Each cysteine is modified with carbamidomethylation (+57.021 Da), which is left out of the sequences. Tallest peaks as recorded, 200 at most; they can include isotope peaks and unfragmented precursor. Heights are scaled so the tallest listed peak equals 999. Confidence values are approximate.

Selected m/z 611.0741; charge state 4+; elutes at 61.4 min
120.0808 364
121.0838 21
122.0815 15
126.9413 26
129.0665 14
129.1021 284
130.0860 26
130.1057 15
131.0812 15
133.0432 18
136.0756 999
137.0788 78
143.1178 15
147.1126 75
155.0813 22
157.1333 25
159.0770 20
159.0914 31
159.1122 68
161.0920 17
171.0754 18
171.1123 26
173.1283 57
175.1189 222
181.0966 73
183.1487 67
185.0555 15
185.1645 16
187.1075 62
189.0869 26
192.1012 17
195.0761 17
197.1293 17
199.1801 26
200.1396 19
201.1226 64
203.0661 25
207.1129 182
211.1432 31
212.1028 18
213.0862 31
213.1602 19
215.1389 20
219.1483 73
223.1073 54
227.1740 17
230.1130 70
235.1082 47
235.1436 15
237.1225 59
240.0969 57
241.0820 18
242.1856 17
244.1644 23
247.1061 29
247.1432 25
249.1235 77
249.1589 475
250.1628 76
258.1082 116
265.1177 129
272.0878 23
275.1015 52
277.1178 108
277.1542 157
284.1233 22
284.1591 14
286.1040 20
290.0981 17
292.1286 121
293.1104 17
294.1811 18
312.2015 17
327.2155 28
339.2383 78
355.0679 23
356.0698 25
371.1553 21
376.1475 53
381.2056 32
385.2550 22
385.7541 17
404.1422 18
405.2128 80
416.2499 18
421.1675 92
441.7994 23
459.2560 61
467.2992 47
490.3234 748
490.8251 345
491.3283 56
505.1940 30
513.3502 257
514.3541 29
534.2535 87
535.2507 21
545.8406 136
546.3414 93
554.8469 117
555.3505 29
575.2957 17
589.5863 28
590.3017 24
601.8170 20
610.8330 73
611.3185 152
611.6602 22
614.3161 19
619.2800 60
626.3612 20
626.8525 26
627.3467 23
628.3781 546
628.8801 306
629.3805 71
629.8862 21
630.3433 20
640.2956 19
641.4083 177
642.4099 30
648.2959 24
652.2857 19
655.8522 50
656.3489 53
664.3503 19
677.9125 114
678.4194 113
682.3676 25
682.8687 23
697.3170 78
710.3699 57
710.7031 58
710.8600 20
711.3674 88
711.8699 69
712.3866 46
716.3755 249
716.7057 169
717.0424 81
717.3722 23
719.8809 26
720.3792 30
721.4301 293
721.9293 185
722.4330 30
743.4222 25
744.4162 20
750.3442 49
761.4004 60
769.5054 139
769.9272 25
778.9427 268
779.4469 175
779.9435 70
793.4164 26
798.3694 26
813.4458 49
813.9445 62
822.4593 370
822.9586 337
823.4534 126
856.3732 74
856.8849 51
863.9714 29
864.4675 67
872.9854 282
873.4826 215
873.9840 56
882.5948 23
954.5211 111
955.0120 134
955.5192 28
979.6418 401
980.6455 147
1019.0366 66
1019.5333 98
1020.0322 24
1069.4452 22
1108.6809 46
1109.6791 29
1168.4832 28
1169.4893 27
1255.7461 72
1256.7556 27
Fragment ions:
- imm. F, 120.0808
- imm. F 13C, 121.0838
- imm. Y, 136.0756
- imm. Y 13C, 137.0788
- SV-CO internal, 159.1122
- TS-CO internal, 161.0920
- TS-H2O internal, 171.0754
- y1, 175.1189
- PL-CO internal, 183.1487
- SD-H2O internal, 185.0555
- SV internal, 187.1075
- TS internal, 189.0869
- y3-NH3(2+), 200.1396
- SD internal, 203.0661
- PL internal, 211.1432
- VF-CO internal, 219.1483
- QE-CO internal, 230.1130
- YT-CO internal, 237.1225
- QE-H2O internal, 240.0969
- LK internal, 242.1856
- YT-H2O internal, 247.1061
- VF internal, 247.1432
- FE-CO internal, 249.1235
- a2, 249.1589
- a2 13C, 250.1628
- QE internal, 258.1082
- YT internal, 265.1177
- SDS-H2O internal, 272.0878
- EY-H2O internal, 275.1015
- FE internal, 277.1178
- b2, 277.1542
- SDS internal, 290.0981
- YQ internal, 292.1286
- EY internal, 293.1104
- y8(3+), 327.2155
- PLK internal, 339.2383
- y6(2+), 385.2550
- y6(2+) 13C, 385.7541
- b3, 405.2128
- y7(2+), 441.7994
- PLKQ internal, 467.2992
- y8(2+), 490.3234
- y8(2+) 13C, 490.8251
- y8(2+) 13C2, 491.3283
- y4, 513.3502
- y4 13C, 514.3541
- b4, 534.2535
- y9-H2O(2+), 545.8406
- y9-H2O(2+) 13C, 546.3414
- y9(2+), 554.8469
- y9(2+) 13C, 555.3505
- y10(2+), 628.3781
- y10(2+) 13C, 628.8801
- y10(2+) 13C2, 629.3805
- y10(2+) 13C3, 629.8862
- y5, 641.4083
- y5 13C, 642.4099
- y11(2+), 677.9125
- y11(2+) 13C, 678.4194
- b5, 697.3170
- y12(2+), 721.4301
- y12(2+) 13C, 721.9293
- y12(2+) 13C2, 722.4330
- y6, 769.5054
- y13(2+), 778.9427
- y13(2+) 13C, 779.4469
- y13(2+) 13C2, 779.9435
- b6, 798.3694
- y14-H2O(2+), 813.4458
- y14-NH3(2+), 813.9445
- y14(2+), 822.4593
- y14(2+) 13C, 822.9586
- y14(2+) 13C2, 823.4534
- y15-H2O(2+), 863.9714
- y15-NH3(2+), 864.4675
- y15(2+), 872.9854
- y15(2+) 13C, 873.4826
- y15(2+) 13C2, 873.9840
- y7, 882.5948
- y16(2+), 954.5211
- y8, 979.6418
- y8 13C, 980.6455
- y17(2+), 1019.0366
- y17(2+) 13C, 1019.5333
- y17(2+) 13C2, 1020.0322
- b9-H2O, 1069.4452
- y9, 1108.6809
- y9 13C, 1109.6791
- y10, 1255.7461
- y10 13C, 1256.7556
Sequences that fit:
1. LYQEYTSDSVFEPLKQPIKR, 99%
PTMs: none; Chemical formula: C112H173N27O34; Precursor error: +1.4 ppm; Intensity explained: 74%; Bond coverage: 16 of 19; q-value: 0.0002; Neutral mass: 2440.267 Da

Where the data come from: Proteins were subjected to digestion with trypsin. Dissociation method: HCD.